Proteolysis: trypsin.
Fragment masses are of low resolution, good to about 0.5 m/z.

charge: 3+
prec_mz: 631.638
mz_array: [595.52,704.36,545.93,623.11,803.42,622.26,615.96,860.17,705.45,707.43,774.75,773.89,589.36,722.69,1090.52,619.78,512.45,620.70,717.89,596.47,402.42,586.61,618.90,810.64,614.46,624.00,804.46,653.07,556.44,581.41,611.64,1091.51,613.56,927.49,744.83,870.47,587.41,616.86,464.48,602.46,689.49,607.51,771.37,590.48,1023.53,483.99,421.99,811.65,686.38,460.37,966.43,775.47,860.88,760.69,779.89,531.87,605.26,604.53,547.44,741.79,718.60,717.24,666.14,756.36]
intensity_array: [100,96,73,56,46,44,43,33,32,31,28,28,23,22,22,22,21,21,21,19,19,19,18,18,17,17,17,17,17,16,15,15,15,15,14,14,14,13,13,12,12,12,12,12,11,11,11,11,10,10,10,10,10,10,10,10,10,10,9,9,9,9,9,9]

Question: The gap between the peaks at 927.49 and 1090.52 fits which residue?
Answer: Between the peaks lies a gap of 163.03, matching tyrosine (Y), for which the residue mass is 163.06.

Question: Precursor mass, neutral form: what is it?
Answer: The m/z less the proton mass (1.00728), all multiplied by 3, is 1891.892 Da.

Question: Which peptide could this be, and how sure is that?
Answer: KGDVQENVGYVDEDAVR (99%)

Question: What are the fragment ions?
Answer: 460.37 (y4); 464.48 (b9++); 483.99 (y8++); 512.45 (y9++); 545.93 (b10++); 589.36 (y5); 590.48 (y5 M+1); 595.52 (b11++); 618.90 (y11++); 653.07 (b12++); 686.38 (y6-H2O); 704.36 (y6); 705.45 (y6 M+1); 771.37 (b7); 803.42 (y7); 804.46 (y7 M+1); 810.64 (b15++); 860.17 (b16++); 870.47 (b8); 927.49 (b9); 966.43 (y8); 1023.53 (y9); 1090.52 (b10); 1091.51 (b10 M+1)

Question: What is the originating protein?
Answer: Neurensin-1 (CGI_10013926, K1S3A9), residues 132 to 148; it is shared, with other genes numbering 2.

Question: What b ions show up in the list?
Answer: b7, b8, b9, b10, b11, b12, b15 and b16.